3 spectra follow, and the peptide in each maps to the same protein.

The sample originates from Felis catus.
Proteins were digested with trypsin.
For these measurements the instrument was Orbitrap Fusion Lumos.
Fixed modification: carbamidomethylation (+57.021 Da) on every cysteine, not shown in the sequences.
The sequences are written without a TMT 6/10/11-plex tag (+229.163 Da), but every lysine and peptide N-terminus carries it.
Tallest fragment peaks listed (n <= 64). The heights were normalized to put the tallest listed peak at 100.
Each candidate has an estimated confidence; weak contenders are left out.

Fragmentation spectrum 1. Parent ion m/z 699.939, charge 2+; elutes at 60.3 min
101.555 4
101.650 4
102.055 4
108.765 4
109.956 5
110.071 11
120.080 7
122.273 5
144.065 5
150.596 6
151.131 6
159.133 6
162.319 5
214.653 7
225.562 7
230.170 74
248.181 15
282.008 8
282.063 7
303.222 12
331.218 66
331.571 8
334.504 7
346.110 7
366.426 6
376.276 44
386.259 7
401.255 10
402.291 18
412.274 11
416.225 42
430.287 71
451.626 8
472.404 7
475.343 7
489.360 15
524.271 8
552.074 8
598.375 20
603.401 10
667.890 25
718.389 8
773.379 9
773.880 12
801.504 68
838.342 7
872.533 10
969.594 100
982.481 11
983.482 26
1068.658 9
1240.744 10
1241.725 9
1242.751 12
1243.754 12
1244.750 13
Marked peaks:
m/z 376.276: y1
m/z 489.360: y2
m/z 603.401: y3
m/z 801.504: y5
m/z 401.255: y5^2+
m/z 872.533: y6
m/z 969.594: y7
m/z 1068.658: y8
m/z 331.218: b1
m/z 430.287: b2
m/z 598.375: b4
m/z 412.274: b2-18
m/z 303.222: a1
m/z 402.291: a2
m/z 230.170: whole tag
Interpretation: TVPAPTNLK, 0.99

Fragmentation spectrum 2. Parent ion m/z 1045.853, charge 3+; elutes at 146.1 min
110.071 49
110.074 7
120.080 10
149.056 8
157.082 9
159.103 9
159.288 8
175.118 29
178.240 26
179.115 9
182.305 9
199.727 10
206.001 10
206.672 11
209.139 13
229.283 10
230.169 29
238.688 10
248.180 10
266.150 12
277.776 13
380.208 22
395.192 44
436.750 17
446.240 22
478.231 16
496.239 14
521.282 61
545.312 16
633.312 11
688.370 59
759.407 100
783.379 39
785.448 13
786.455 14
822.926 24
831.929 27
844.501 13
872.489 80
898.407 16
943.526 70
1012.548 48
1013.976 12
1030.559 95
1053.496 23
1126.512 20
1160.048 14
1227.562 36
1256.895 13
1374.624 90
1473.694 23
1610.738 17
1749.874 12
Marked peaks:
m/z 175.118: y1
m/z 521.282: y4
m/z 783.379: y6
m/z 898.407: y7
m/z 1126.512: y9
m/z 1227.562: y10
m/z 1374.624: y11
m/z 1473.694: y12
m/z 1053.496: y18^2+
m/z 446.240: b2
m/z 688.370: b4
m/z 759.407: b5
m/z 872.489: b6
m/z 943.526: b7
m/z 1030.559: b8
m/z 831.929: b14^2+
m/z 1012.548: b8-18
m/z 822.926: b14-18^2+
m/z 266.150: PPA internal
m/z 395.192: PPAE internal
m/z 496.239: PPAET internal
m/z 110.071: immonium H
m/z 120.080: immonium F
m/z 230.169: whole tag
Interpretation: SELEAIASPPAETHVFTVEDFDAFQR, 0.99

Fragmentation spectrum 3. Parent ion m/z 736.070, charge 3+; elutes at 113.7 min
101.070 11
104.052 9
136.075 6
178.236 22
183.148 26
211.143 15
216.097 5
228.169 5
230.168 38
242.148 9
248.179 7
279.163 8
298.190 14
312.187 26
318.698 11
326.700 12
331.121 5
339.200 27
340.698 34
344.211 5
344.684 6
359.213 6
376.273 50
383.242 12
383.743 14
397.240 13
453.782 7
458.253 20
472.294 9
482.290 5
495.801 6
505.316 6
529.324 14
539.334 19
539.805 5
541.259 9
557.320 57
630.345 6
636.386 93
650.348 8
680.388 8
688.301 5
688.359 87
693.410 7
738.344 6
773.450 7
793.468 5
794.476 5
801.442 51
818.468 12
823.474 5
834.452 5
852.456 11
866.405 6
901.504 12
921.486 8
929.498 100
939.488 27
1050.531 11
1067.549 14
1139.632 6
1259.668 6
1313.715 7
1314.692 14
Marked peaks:
m/z 376.273: y1
m/z 539.334: y2
m/z 636.386: y3
m/z 318.698: y3^2+
m/z 852.456: y5
m/z 939.488: y6
m/z 1067.549: y7
m/z 344.211: b1
m/z 458.253: b2
m/z 557.320: b3
m/z 688.359: b4
m/z 801.442: b5
m/z 929.498: b6
m/z 1139.632: b8
m/z 834.452: y5-18
m/z 921.486: y6-18
m/z 1050.531: y7-17
m/z 1259.668: y9-18
m/z 630.345: y9-18^2+
m/z 529.324: a3
m/z 773.450: a5
m/z 901.504: a6
m/z 183.148: PL-28 internal
m/z 211.143: PL internal
m/z 216.097: QS internal
m/z 242.148: LQ internal
m/z 331.121: QSD internal
m/z 339.200: LQP internal
m/z 541.259: PLQSD internal
m/z 101.070: immonium Q
m/z 104.052: immonium M
m/z 136.075: immonium Y
m/z 230.168: whole tag
Interpretation: NNVMLQPLQSDTPYK, 0.99

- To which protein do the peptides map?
  Collagen type XII alpha 1 chain (COL12A1, A0ABI7XGY5).